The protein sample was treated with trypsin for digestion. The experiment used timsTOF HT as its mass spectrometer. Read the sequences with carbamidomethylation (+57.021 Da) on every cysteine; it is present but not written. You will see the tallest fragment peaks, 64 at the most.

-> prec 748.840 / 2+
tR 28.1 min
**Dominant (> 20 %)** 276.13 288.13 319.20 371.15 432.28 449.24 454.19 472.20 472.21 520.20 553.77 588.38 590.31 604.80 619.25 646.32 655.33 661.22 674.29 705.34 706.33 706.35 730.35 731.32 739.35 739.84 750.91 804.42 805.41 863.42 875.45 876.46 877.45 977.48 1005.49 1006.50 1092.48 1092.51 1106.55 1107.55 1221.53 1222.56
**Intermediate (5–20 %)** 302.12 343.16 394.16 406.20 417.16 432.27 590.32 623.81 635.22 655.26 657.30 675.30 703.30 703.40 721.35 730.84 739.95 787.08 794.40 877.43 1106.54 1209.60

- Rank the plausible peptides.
  FQEDNCDGVITAK
Match confidence: 99%

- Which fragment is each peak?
  319.20 (y3); 432.28 (y4); 588.38 (y6); 703.40 (y7); 863.42 (y8); 977.48 (y9); 1092.51 (y10); 1221.53 (y11); 675.30 (y12^2); 276.13 (b2); 520.20 (b4); 739.84 (prec-H2O^2)
Likely also present: GETTTEAVDAATAEK (2+), giving 590.31 (y6); 619.25 (b6); 705.34 (y7); 875.45 (y9)